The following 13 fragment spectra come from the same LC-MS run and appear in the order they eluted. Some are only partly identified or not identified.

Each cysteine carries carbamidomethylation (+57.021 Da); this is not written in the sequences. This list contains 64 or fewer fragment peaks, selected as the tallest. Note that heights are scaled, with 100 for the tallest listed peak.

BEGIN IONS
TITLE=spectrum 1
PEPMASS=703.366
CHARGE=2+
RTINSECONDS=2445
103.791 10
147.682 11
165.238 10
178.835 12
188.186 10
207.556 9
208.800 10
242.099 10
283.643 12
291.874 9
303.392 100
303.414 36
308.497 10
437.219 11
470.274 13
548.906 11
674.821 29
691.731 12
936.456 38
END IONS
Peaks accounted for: no ion series assigned
ID: no confident match

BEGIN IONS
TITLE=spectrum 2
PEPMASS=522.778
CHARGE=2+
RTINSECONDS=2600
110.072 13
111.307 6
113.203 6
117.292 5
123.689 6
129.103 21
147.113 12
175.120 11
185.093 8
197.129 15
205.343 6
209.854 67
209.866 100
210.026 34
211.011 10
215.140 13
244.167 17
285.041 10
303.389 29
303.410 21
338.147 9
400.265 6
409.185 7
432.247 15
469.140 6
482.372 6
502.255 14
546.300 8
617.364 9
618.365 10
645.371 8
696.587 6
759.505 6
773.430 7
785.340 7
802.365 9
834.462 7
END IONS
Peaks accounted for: 175.120 [y1], 546.300 [y4], 645.371 [y5], 773.430 [y6], 185.093 [b2]
ID: [Acetyl]-AASQVDQKR
Certainty: 85%
Alternative assignments: nothing close
PTMs: acetylation on the N-terminus
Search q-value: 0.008
Order not fixed by the main ion series: A1-A2, D6-K8

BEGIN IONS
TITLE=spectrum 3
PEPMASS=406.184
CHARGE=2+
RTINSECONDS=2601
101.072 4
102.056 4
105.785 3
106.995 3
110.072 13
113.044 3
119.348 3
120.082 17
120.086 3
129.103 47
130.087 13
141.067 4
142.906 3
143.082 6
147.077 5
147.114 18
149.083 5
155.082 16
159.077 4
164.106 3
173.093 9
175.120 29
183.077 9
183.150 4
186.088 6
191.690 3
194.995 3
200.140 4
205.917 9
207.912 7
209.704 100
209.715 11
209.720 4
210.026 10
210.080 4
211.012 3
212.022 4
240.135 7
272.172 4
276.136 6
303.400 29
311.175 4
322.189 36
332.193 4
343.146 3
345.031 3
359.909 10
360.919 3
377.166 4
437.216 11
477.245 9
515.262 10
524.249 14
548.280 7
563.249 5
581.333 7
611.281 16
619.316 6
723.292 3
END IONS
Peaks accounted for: 175.120 [y1], 322.189 [y2], 437.216 [y3], 524.249 [y4], 611.281 [y5], 183.077 [b2-18], 102.056 [a1], 173.093 [a2], 120.082 [F immonium]
ID: EASSDFR
Certainty: 90%
Alternative assignments: nothing close
PTMs: none
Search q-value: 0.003
Order not fixed by the main ion series: E1-A2

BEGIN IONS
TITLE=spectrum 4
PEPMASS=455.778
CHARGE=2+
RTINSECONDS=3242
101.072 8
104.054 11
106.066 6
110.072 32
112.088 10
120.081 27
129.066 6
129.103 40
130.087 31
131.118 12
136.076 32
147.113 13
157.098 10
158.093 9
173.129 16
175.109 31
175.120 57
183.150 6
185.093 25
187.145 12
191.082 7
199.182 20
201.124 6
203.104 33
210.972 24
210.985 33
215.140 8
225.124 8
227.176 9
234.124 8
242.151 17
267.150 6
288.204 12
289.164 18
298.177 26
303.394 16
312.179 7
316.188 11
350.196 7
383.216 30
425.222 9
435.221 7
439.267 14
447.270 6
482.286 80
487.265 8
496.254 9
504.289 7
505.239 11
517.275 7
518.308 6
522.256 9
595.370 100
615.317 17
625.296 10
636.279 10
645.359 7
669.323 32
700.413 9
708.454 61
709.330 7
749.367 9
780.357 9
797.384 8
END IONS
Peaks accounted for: 175.120 [y1], 312.179 [y2], 383.216 [y3], 482.286 [y4], 595.370 [y5], 708.454 [y6], 203.104 [b2], 316.188 [b3], 158.093 [y1-17], 185.093 [b2-18], 298.177 [b3-18], 175.109 [a2], 447.270 [p-17(2+)], 187.145 [internal TI-28], 199.182 [internal II-28], 215.140 [internal TI], 227.176 [internal II], 110.072 [H immonium], 112.088 [R-17 immonium]
ID: TTIIVAHR
Certainty: 95%
Alternative assignments: nothing close
PTMs: none
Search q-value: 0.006
Order not fixed by the main ion series: none
Another precursor seems to contribute: IQFSSSNK, charge 2, m/z 455.74; its peaks: 147.113 [y1], 242.151 [b2], 435.221 [y4], 522.256 [y5], 669.323 [y6], 797.384 [y7]

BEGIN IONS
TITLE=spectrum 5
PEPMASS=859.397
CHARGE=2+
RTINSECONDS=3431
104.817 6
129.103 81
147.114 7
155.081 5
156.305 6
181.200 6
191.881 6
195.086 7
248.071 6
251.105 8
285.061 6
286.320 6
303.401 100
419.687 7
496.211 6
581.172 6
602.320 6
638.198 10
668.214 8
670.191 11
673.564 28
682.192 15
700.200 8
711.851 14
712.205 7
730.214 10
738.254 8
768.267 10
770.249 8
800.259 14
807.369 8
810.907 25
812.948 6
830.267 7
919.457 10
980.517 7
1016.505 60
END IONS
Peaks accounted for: no ion series assigned
ID: unknown

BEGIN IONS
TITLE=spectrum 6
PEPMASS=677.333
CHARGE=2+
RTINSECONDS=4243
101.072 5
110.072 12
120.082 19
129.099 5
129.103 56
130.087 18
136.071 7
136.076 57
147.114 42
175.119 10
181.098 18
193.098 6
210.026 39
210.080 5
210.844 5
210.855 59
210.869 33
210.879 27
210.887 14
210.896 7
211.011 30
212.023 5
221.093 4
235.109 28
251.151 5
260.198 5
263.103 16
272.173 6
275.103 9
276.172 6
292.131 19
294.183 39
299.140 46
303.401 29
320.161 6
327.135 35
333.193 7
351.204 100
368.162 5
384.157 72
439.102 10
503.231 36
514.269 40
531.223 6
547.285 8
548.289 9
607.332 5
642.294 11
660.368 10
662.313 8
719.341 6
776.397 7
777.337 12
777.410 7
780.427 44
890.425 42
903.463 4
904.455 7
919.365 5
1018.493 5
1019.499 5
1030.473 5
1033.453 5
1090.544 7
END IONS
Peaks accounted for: no ion series assigned
ID: unknown

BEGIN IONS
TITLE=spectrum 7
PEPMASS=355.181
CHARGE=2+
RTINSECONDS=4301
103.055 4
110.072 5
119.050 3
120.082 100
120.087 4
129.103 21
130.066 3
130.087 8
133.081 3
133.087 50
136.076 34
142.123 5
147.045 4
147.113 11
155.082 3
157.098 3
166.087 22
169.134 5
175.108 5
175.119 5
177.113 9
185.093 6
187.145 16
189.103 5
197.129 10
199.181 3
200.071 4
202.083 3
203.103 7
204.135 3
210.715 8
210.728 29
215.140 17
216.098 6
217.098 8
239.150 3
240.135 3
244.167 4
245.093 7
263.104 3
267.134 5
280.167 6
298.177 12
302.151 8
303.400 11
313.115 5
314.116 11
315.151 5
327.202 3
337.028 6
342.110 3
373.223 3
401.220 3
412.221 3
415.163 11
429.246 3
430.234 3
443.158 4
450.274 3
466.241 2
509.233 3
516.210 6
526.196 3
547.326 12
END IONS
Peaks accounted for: no ion series assigned
ID: not identified

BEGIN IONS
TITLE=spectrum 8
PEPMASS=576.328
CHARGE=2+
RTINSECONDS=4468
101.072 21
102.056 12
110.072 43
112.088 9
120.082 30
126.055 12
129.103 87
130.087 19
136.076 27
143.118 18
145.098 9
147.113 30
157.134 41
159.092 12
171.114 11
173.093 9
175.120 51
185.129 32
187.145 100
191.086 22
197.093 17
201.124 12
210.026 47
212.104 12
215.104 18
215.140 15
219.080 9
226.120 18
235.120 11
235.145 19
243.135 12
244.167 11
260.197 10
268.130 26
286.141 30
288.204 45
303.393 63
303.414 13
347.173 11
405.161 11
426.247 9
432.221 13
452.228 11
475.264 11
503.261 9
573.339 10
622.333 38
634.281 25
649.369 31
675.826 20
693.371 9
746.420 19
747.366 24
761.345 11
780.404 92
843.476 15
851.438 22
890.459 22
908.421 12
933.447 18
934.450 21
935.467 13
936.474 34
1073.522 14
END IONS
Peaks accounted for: no ion series assigned
ID: unidentified
Seems to contain ions of: M[Oxidation]AWLSDQER, charge 2, m/z 576.26; its peaks: 175.120 [y1], 219.080 [b2], 405.161 [b3], 432.221 [y3], 634.281 [y5], 747.366 [y6], 933.447 [y7]

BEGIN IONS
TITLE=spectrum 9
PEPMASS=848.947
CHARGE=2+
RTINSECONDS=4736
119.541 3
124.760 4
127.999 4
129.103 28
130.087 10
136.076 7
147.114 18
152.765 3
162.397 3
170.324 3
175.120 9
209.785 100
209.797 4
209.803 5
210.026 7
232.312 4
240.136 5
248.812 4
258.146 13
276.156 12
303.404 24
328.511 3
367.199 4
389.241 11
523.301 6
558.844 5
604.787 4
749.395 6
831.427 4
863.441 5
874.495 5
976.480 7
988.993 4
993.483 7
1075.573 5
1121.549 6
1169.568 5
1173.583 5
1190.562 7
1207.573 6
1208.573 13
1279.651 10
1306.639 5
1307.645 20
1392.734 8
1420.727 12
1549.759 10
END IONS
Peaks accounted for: no ion series assigned
ID: no peptide assigned

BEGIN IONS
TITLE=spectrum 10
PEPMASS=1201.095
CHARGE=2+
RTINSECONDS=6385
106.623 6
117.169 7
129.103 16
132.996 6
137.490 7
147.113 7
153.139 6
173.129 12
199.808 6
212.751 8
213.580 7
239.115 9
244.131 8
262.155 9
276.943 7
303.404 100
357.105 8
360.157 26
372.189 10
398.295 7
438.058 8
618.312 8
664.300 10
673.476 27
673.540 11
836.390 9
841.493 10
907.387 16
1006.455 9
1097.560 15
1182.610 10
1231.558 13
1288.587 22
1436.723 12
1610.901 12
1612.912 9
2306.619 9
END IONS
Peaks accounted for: no ion series assigned
ID: none found

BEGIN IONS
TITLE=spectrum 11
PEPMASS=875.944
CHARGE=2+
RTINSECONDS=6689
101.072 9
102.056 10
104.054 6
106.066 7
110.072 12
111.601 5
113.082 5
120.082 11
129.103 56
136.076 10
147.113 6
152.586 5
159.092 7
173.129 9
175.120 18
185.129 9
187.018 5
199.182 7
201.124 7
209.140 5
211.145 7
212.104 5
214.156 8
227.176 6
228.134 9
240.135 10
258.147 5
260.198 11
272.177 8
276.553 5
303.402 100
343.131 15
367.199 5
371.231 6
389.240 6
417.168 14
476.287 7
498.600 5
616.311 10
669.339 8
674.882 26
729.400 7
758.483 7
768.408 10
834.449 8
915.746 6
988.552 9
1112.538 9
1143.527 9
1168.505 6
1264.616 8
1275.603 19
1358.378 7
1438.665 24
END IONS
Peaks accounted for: 175.120 [y1], 834.449 [y7], 1112.538 [y9], 1275.603 [y10], 1438.665 [y11], 185.129 [b2], 476.287 [b4], 1264.616 [b10], 101.072 [Q immonium], 120.082 [F immonium], 136.076 [Y immonium]
ID: AIKYYYDFLSQPSR
Certainty: 90%
Alternative assignments: nothing close
PTMs: none
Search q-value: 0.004
Order not fixed by the main ion series: A1-I2, Y6-D7, F8-S10, Q11-S13

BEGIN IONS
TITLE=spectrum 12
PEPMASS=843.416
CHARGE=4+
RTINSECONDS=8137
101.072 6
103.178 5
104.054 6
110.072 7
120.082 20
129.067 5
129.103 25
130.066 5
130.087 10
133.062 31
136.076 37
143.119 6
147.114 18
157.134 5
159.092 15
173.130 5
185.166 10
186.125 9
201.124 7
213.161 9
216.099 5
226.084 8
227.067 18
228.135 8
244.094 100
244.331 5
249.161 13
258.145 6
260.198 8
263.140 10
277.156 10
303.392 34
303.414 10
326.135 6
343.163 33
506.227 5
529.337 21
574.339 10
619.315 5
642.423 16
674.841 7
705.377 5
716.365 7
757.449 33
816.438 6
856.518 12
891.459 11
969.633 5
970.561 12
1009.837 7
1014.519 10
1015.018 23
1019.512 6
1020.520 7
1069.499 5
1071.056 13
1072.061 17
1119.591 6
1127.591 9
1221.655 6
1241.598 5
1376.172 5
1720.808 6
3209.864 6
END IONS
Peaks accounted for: no ion series assigned
ID: no confident match

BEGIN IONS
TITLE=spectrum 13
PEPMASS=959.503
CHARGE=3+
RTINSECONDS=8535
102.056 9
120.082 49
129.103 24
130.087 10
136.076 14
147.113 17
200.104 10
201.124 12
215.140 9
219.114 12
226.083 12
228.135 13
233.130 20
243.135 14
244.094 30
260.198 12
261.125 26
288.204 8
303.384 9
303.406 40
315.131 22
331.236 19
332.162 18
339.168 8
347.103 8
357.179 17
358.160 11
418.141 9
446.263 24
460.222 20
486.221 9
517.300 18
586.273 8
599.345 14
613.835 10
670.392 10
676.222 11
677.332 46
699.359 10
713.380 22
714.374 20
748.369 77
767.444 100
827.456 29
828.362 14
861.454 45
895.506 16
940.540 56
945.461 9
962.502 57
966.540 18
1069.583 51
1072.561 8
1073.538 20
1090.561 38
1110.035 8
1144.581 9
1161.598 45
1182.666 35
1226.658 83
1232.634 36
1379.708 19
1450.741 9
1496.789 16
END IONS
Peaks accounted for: no ion series assigned
ID: no reliable match

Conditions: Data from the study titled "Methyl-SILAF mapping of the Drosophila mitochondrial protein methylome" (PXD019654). Source organism: Drosophila melanogaster. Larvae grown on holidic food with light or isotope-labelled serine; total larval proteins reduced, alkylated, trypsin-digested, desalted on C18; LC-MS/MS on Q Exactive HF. Proteins were proteolysed with trypsin. Spectra were acquired by HCD fragmentation.